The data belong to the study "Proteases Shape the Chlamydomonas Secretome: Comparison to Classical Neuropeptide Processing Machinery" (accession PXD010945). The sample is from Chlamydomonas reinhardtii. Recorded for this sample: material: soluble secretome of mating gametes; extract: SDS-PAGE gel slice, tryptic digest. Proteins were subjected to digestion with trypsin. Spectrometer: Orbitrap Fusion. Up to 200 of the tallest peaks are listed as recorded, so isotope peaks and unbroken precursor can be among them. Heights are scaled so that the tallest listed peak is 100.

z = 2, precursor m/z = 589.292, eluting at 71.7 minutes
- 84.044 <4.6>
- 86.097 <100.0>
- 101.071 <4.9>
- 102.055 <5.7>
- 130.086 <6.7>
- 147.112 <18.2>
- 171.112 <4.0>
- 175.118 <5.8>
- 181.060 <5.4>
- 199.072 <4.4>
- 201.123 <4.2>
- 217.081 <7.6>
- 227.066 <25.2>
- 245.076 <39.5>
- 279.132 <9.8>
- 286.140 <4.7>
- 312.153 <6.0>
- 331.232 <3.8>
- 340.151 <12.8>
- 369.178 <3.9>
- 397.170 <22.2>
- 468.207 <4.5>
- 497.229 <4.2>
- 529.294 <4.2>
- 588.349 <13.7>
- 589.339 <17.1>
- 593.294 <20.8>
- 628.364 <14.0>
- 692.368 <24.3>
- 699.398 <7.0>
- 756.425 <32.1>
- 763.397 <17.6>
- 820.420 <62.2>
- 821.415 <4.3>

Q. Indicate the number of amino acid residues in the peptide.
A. 11 residues in total.

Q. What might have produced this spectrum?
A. EDLGAVM[Oxidation]DAIK (99%)

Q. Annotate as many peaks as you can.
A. E-H2O immonium at 84.04, L/I immonium at 86.10, a1 at 102.06, y1-NH3 at 130.09, y1 at 147.11, internal LG at 171.11, a2 at 217.08, b2-H2O at 227.07, b2 at 245.08, internal DLG at 286.14, y3 at 331.23, b3-H2O at 340.15, b4-H2O at 397.17, b5-H2O at 468.21, y5-CH4SO at 529.29, y5 at 593.29, y6-CH4SO at 628.36, y6 at 692.37, y7-CH4SO at 699.40, y8-CH4SO at 756.43, y7 at 763.40, y8 at 820.42

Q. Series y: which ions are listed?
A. y1, y3, y5, y6, y7 and y8.

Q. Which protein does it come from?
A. threonine synthase (CHLRE_10g451900v5, A8HZZ1), residues 483 to 493.

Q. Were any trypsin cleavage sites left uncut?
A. No missed sites.

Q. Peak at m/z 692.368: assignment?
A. The ion y6 accounts for m/z 692.368: the last 6 residues (VMDAIK), charge 1+.